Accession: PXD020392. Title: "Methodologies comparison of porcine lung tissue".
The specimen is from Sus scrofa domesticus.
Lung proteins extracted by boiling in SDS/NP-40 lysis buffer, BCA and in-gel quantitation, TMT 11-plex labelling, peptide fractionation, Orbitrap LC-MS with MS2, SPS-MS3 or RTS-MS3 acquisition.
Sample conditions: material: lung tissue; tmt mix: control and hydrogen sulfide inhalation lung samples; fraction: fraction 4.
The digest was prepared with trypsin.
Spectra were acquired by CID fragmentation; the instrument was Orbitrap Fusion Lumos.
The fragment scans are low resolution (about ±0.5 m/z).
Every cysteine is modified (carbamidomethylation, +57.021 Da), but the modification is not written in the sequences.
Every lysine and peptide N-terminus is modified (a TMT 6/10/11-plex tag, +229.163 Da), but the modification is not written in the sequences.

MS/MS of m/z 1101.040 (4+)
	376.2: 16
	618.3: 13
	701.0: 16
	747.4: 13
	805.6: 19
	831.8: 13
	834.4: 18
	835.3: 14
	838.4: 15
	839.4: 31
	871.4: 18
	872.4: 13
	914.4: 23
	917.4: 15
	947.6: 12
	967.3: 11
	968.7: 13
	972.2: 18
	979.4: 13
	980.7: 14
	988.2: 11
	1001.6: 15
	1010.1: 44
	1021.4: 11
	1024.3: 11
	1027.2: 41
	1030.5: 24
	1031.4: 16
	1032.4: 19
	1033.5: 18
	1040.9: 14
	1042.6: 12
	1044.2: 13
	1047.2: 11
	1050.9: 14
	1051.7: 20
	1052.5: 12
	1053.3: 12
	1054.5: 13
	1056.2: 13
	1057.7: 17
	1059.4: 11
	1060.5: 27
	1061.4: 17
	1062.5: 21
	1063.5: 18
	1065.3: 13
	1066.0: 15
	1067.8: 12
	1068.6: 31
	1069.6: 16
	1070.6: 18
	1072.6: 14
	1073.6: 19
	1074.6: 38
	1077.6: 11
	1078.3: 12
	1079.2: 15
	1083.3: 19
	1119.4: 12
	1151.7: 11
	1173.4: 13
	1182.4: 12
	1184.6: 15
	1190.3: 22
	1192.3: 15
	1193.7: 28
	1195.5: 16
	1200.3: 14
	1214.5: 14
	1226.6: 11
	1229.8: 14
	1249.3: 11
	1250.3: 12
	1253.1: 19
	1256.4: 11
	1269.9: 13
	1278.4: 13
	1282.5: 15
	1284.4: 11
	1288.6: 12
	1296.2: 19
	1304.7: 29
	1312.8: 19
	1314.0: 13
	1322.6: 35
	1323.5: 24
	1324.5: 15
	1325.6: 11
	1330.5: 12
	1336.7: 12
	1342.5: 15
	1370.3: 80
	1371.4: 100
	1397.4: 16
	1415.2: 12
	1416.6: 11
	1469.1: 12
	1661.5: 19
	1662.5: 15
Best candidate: FEIINAIYEPTEEECEWKPDEEDEISEELK
P(correct): 90%
Modifications: only the fixed ones
Molecular formula: C187[13C]12H301N38[15N]3O68S
Monoisotopic mass: 4400.1390 Da
Share of listed intensity explained: 26%
Bonds covered: 11 of 29
Source protein: Nucleosome assembly protein 1 like 1 (NAP1L1, F1SGD7)
Protein positions: 118-147
Species: Sus scrofa
Residues whose order the peaks leave open: F1-A6, P10-W17, P19-E24, E28-L29
Peak identities: y1 = 376.2, y3 = 618.3, y4 = 747.4, y5 = 834.4, b6 = 917.4, y6 = 947.6, y13^2 = 1010.1, y21^3 = 1027.2, b7 = 1030.5, b7 M+1 = 1031.4, y7-NH3 = 1059.4, b17^2 = 1192.3, b8 = 1193.7, b9-H2O = 1304.7, b9 = 1322.6, b9 M+1 = 1323.5, b18^2 = 1370.3, y12 = 1661.5, y12 M+1 = 1662.5